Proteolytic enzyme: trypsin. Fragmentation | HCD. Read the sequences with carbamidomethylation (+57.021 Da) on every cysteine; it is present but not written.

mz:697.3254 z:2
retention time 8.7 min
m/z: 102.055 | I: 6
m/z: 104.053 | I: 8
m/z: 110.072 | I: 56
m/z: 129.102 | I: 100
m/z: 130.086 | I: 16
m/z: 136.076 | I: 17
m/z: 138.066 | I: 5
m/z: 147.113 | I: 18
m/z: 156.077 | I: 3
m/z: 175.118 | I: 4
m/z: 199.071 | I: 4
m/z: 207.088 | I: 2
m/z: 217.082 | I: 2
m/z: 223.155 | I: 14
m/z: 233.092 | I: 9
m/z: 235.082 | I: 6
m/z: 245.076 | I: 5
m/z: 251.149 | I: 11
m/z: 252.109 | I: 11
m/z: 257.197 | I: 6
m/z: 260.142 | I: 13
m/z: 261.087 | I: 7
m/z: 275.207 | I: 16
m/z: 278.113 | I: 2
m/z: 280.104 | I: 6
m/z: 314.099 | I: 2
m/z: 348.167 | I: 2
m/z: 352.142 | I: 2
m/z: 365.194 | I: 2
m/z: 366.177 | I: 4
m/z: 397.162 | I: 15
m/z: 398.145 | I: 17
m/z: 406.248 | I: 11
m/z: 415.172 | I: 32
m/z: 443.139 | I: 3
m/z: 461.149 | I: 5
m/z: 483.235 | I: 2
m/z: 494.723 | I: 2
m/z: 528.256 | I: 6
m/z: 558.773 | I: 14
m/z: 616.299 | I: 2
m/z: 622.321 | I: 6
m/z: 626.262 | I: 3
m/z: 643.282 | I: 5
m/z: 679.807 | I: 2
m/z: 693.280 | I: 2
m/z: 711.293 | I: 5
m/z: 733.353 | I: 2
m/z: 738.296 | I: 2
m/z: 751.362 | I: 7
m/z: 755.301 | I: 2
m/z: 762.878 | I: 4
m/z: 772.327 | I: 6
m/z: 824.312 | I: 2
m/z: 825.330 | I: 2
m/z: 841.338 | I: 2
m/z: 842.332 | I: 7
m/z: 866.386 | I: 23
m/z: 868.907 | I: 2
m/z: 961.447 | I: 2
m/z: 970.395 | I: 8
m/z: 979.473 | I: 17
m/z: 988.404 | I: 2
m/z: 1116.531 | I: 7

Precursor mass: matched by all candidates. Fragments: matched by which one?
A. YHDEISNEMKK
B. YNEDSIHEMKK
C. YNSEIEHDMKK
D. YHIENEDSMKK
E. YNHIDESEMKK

E, which is YNHIDESEMKK. Matched b and y ions: 4 for A, 7 for B, 7 for C, 4 for D and 15 for E.

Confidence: very strong, 99%
Fragment assignments: 147.113 = y1 | 275.207 = y2 | 406.248 = y3 | 622.321 = y5 | 751.362 = y6 | 866.386 = y7 | 979.473 = y8 | 1116.531 = y9 | 558.773 = y9 2+ | 278.113 = b2 | 415.172 = b3 | 528.256 = b4 | 643.282 = b5 | 772.327 = b6 | 988.404 = b8 | 129.102 = y1-H2O | 130.086 = y1-NH3 | 257.197 = y2-H2O | 733.353 = y6-H2O | 261.087 = b2-NH3 | 397.162 = b3-H2O | 398.145 = b3-NH3 | 626.262 = b5-NH3 | 755.301 = b6-NH3 | 841.338 = b7-H2O | 842.332 = b7-NH3 | 970.395 = b8-H2O | 199.071 = internal-ES-H2O | 217.082 = internal-ES | 223.155 = internal-HI-CO | 245.076 = internal-DE | 251.149 = internal-HI | 252.109 = internal-NH | 260.142 = internal-MK | 365.194 = internal-NHI | 366.177 = internal-HID | 461.149 = internal-DESE | 102.055 = imm E | 104.053 = imm M | 110.072 = imm H | 136.076 = imm Y